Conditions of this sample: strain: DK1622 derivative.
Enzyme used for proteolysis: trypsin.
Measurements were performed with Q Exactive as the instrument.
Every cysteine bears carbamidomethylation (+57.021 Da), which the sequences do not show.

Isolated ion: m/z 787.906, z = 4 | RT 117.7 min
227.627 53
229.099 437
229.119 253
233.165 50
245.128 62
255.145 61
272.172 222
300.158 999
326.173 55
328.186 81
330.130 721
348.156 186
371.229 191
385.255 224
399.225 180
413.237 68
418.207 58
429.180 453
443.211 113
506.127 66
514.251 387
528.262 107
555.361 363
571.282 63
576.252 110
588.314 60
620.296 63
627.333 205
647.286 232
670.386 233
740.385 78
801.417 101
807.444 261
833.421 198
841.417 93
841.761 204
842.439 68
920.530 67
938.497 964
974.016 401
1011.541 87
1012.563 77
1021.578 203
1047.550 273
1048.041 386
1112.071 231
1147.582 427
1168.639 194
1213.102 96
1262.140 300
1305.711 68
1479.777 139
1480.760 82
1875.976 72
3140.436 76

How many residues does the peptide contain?
28 residues long.

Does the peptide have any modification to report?
No, there is none to report.

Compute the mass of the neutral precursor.
Mass (neutral) 3147.595 Da, computed as (m/z − 1.00728) × 4.

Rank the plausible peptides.
ALDVDLPMAEFAPLWSSHFTLHDAVLPR
Confidence in the match: high, 99%

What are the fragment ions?
int(PM)	229.099
int(LD)	229.119
y2-NH3	255.145
y2	272.172
b3	300.158
int(DLP)	326.173
int(LDV)	328.186
int(DVD)	330.130
int(AEF)	348.156
a4	371.229
y3	385.255
b4	399.225
int(PMAE)	429.180
int(LDVD)	443.211
b5	514.251
y5	555.361
int(PMAEF)	576.252
b6	627.333
int(PMAEFA)	647.286
y6	670.386
y13 2+	740.385
y7	807.444
y14 2+	833.421
y22 3+	841.417
y8	920.530
y16 2+	938.497
y17 2+	974.016
y9	1021.578
y18 2+	1047.550
y19 2+	1112.071
y20 2+	1147.582
y10	1168.639
y21 2+	1213.102
y11	1305.711
y13	1479.777
y16	1875.976

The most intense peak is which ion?
The peak at m/z 300.158 is assigned to b3, which represents the first 3 residues (ALD), charge 1+.

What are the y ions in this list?
y2, y3, y5, y6, y7, y8, y9, y10, y11, y13, y14, y16, y17, y18, y19, y20, y21 and y22.

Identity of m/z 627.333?
Peak m/z 627.333 -> b6: the first 6 residues (ALDVDL), charge 1+.